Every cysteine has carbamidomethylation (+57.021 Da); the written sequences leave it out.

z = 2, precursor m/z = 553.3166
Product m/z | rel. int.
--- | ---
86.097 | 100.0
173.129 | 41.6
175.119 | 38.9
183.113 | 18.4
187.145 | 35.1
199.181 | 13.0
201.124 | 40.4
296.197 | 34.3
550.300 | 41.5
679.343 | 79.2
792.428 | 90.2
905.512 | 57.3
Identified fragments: 175.12: y1, 550.30: y4, 679.34: y5, 792.43: y6, 905.51: y7, 201.12: b2, 183.11: b2-H2O, 296.20: b3-H2O, 173.13: a2, 86.10: imm L/I
Matches:
* VTIIEFLDR | very strong, 99%
Formula: C51H84N12O15
Mass error: +0.7 ppm
Share of listed intensity explained: 92%
Backbone bonds with an ion: 5 of 8
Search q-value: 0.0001

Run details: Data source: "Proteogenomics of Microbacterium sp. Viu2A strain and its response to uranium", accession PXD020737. The sample was obtained from Microbacterium sp. Conditions of this sample: strain: Viu2A. Enzyme used for proteolysis: trypsin. Acquisition was done on Q Exactive HF.